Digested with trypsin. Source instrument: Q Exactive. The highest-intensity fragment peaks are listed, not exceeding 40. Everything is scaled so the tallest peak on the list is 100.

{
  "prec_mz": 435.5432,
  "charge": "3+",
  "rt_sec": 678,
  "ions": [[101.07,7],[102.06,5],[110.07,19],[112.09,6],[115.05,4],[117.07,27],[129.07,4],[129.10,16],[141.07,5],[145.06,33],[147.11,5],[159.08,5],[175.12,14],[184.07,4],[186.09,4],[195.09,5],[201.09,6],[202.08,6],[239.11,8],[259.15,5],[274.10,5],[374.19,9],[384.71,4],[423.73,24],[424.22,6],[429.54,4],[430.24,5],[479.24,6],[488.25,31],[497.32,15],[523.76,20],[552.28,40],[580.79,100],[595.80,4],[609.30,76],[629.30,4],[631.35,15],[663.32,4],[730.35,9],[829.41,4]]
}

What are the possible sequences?
SGGGAEVTEEGRR
Assignment confidence: 99%

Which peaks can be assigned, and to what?
ion	m/z
internal GA-CO	101.07
imm(E)	102.06
imm(R-NH3)	112.09
internal GG	115.05
a2+	117.07
internal GA	129.07
b2+	145.06
y1+	175.12
b3-H2O+	184.07
internal GGA	186.09
internal AE	201.09
b3+	202.08
y4++	259.15
y6++	374.19
y7++	423.73
precursor-H2O+++	429.54
y8-H2O++	479.24
y8++	488.25
y9++	523.76
y10++	552.28
y11++	580.79
y12++	609.30
y5-NH3+	629.30
y6-NH3+	730.35
y7-NH3+	829.41

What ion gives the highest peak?
For m/z 580.79, the assignment is y11++: the last 11 residues (GGAEVTEEGRR), charge 2+.

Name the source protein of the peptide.
LysR family transcriptional regulator (F7D13_08300, A0ABX6EHW3, Methylocystis rosea), residues 75 to 87.

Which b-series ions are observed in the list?
b2 and b3.